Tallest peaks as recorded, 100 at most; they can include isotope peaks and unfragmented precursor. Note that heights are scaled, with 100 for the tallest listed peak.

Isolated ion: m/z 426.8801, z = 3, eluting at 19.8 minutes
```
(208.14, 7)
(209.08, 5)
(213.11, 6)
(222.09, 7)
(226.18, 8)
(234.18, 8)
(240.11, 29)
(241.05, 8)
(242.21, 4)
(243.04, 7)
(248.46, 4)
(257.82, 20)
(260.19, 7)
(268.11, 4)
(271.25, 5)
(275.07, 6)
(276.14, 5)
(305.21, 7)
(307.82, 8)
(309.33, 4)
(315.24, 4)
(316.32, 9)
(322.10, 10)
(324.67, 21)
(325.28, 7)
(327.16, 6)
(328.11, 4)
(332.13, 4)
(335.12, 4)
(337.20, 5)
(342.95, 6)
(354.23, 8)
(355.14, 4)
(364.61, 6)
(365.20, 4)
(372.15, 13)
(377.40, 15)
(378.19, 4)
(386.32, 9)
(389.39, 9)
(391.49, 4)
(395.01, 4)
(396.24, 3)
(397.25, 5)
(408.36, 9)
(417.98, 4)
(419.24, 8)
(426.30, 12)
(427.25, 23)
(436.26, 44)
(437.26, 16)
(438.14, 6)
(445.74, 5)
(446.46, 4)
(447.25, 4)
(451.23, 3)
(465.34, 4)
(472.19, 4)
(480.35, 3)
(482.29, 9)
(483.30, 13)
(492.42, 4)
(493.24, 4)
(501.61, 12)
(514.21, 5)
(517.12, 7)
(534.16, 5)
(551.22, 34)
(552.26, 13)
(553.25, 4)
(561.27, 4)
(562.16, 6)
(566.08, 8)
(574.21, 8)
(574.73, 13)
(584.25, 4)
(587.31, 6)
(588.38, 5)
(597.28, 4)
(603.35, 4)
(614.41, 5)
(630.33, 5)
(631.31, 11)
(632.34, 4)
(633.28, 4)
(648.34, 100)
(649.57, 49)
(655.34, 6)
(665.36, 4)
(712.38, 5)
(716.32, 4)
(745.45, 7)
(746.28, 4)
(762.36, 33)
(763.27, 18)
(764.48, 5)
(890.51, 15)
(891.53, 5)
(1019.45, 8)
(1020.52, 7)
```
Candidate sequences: {"MKEKNPDNFR": "99%"}
Modified residues: none
Formula: C54H87N17O17S
Share of listed intensity explained: 42%
Backbone bonds with an ion: 8 of 9
Measured neutral mass: 1277.618 Da
Assignments: [(260.19, "b2"), (305.21, "y2-NH3"), (316.32, "b5(2+)"), (322.10, "y2"), (324.67, "y5(2+)"), (372.15, "b3-NH3"), (419.24, "y3-NH3"), (436.26, "y3"), (437.26, "y3+i"), (445.74, "y7(2+)"), (551.22, "y4"), (552.26, "y4+i"), (574.73, "y9(2+)"), (631.31, "b5"), (632.34, "b5+i"), (648.34, "y5"), (762.36, "y6"), (763.27, "y6+i"), (890.51, "y7"), (891.53, "y7+i"), (1019.45, "y8")]

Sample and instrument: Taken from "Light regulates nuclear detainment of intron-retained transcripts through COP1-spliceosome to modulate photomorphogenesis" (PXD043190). Sampled organism(s): Arabidopsis thaliana. Conditions of this sample: genotype: DCS5 overexpression (YFP tag); treatment: immunoprecipitation bait DCS5 (YFP tag). The digest was prepared with trypsin. Mass spectrometer: Orbitrap Fusion. Fragmentation method: HCD. MS2 resolution: low (0.5 m/z tolerance).